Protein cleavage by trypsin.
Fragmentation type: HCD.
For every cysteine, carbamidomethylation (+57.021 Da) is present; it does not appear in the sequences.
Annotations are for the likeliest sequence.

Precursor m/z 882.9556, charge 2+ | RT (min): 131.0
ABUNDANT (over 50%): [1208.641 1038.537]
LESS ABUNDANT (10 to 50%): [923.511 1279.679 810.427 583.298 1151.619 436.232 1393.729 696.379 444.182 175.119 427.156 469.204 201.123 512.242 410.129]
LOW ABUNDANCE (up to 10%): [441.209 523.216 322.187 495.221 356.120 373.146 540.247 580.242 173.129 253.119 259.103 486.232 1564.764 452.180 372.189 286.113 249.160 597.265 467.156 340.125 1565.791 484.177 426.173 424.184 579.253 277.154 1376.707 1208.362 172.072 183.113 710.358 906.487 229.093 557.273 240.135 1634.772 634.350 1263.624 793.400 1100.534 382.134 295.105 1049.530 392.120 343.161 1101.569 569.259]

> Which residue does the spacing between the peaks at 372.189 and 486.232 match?
The observed gap, 114.043, agrees with the residue mass of asparagine (N), 114.043.

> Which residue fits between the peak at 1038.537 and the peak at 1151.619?
They sit 113.082 apart, and that matches leucine or isoleucine (L/I) (residue mass 113.084).

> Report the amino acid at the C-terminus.
The residue is arginine (R).

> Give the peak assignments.
int(GN)	172.072
a2	173.129
y1	175.119
b2-H2O	183.113
b2	201.123
int(NN)	229.093
b3-H2O	240.135
int(SGN)	259.103
int(GNN)	286.113
y2	322.187
int(DLN)	343.161
b4	372.189
int(SGNN)	373.146
y3	436.232
b5-NH3	469.204
b5	486.232
b6-NH3	540.247
b6	557.273
y4	583.298
b7-NH3	597.265
y5	696.379
b8-NH3	710.358
y6-NH3	793.400
y6	810.427
y7-NH3	906.487
y7	923.511
y8	1038.537
y9	1151.619
y10	1208.641
y11	1279.679
y12-NH3	1376.707
y12	1393.729
y15-NH3	1634.772

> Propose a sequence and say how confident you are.
ISGNNAGLDLNLFNFR, probability 99%

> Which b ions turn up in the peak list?
b2, b4, b5 and b6.

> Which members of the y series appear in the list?
y1, y2, y3, y4, y5, y6, y7, y8, y9, y10, y11 and y12.